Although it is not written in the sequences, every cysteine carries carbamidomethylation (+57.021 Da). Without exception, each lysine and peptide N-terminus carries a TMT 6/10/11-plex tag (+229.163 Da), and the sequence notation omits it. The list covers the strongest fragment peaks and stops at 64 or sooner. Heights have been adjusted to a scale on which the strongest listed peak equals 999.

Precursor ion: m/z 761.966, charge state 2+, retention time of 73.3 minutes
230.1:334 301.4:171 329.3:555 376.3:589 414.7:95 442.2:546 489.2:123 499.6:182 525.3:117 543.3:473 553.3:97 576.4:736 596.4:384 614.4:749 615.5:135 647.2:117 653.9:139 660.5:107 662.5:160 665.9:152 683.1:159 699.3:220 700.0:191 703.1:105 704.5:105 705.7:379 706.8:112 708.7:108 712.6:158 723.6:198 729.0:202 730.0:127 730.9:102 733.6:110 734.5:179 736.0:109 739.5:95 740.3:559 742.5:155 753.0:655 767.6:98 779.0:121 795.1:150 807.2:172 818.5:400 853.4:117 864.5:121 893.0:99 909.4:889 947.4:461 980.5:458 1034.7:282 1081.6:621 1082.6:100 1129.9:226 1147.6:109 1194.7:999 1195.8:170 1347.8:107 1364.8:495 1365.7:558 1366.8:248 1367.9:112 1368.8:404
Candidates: {"VLTAFGESIK": 0.99}
Molecular formula: C65[13C]8H121N13[15N]2O19 | Intensity explained: 51% | Backbone bonds with an ion: 8 of 9 | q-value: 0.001 | Protein: Hemoglobin subunit epsilon-Y2 (Hbb-y, P02104) | Organism: Mus musculus | Order taken from the database: F5-G6
Ion assignments: 1194.7 y9 | 909.4 y6 | 614.4 b4 | 576.4 y3 | 753.0 precursor-H2O²⁺ | 1081.6 y8 | 376.3 y1 | 329.3 b1 | 543.3 b3 | 947.4 b7 | 980.5 y7 | 818.5 b6 | 596.4 b4-H2O | 301.4 a1 | 1195.8 y9 isotope | 615.5 b4 isotope | 489.2 y2 | 525.3 b3-H2O | 1147.6 b9 | 1082.6 y8 isotope

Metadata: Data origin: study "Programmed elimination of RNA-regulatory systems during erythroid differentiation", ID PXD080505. The study covers Homo sapiens and Mus musculus. Recorded for this sample: material: sorted blood reticulocytes; method: TMT multiplexed, SPS-MS3 with FAIMS; fraction: BPRP fraction 05. For digestion, trypsin was used. Fragmentation was done with CID. The fragment scans are low resolution (about ±0.5 m/z).